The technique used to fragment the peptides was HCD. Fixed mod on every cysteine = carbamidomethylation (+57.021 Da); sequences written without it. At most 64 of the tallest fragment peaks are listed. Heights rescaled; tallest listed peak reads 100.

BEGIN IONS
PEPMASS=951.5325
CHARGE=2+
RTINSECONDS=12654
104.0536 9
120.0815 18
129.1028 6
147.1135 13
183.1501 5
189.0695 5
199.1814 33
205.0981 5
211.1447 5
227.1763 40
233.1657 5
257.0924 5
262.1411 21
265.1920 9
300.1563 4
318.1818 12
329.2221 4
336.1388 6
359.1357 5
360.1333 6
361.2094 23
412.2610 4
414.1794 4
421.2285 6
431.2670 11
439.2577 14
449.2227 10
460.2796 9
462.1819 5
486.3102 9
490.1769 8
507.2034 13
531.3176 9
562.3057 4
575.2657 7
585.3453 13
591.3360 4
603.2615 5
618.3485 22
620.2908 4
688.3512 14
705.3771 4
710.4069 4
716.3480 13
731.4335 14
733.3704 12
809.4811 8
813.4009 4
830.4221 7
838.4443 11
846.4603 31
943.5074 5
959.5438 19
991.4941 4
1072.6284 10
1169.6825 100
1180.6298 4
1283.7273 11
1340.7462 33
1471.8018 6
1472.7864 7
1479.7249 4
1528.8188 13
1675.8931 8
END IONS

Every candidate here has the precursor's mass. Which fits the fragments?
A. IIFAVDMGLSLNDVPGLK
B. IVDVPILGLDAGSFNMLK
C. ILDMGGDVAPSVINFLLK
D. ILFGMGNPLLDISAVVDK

Final answer: D, ILFGMGNPLLDISAVVDK. The b and y ion matches total 5 for A, 1 for B, 4 for C and 24 for D.

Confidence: 0.99
Matched peaks: 147.1135 y1, 262.1411 y2, 361.2094 y3, 460.2796 y4, 531.3176 y5, 618.3485 y6, 731.4335 y7, 846.4603 y8, 959.5438 y9, 1072.6284 y10, 1169.6825 y11, 585.3453 y11²⁺, 1283.7273 y12, 1340.7462 y13, 1471.8018 y14, 1528.8188 y15, 1675.8931 y16, 838.4443 y16²⁺, 227.1763 b2, 431.2670 b4, 562.3057 b5, 733.3704 b7, 830.4221 b8, 943.5074 b9, 129.1028 y1-H2O, 716.3480 b7-NH3, 813.4009 b8-NH3, 199.1814 a2, 705.3771 a7, 183.1501 int(PL-CO), 189.0695 int(GM), 205.0981 int(FG), 211.1447 int(PL), 318.1818 int(LFG), 336.1388 int(FGM), 360.1333 int(GMGN), 439.2577 int(PLLD), 449.2227 int(LFGM), 104.0536 M immonium, 120.0815 F immonium